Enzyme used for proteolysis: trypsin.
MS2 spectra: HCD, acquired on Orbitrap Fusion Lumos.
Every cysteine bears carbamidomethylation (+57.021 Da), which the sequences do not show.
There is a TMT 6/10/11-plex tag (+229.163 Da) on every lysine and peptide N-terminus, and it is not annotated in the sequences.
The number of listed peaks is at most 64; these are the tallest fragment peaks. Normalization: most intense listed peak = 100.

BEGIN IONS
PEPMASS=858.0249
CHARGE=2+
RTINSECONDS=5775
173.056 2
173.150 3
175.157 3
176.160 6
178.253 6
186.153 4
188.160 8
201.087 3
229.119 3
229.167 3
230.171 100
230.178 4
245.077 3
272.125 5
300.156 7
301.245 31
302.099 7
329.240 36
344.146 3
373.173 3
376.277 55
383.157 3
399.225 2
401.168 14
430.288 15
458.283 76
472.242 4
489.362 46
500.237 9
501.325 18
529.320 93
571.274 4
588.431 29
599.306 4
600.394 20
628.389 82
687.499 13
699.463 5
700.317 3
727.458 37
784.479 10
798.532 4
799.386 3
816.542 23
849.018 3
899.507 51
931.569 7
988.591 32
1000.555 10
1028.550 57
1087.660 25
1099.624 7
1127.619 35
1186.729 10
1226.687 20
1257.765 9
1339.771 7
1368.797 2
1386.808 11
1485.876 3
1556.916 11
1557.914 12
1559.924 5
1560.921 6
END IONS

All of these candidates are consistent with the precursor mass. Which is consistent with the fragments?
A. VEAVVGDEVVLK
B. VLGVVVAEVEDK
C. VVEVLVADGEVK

A, i.e. VEAVVGDEVVLK. How many b and y ions does each candidate match? 22 for A, 4 for B and 4 for C.

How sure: high
Peak annotations:
- cleaved tag, 230.171
- b_3, 529.320
- b_4, 628.389
- b_2, 458.283
- b_8, 1028.550
- y_1, 376.277
- b_7, 899.507
- y_2, 489.362
- b_5, 727.458
- b_1, 329.240
- b_9, 1127.619
- y_7, 988.591
- a_1, 301.245
- y_3, 588.431
- y_8, 1087.660
- y_5, 816.542
- b_10, 1226.687
- a_4, 600.394
- a_3, 501.325
- a_2, 430.288
- internal VGDE, 401.168
- y_4, 687.499
- y_11, 1386.808
- a_8, 1000.555
- b_6, 784.479
- y_9, 1186.729
- y_10, 1257.765
- a_9, 1099.624
- internal GDE, 302.099
- y_6, 931.569
- internal EAV, 300.156
- b_11, 1339.771
- internal VGD, 272.125
- a_5, 699.463
- y_5-H2O, 798.532
- internal EA, 201.087
- p-H2O^2, 849.018
- internal EV, 229.119
- internal DE, 245.077
- internal DEV, 344.146
- internal EAVV, 399.225
- internal GD, 173.056
- y_11-H2O, 1368.797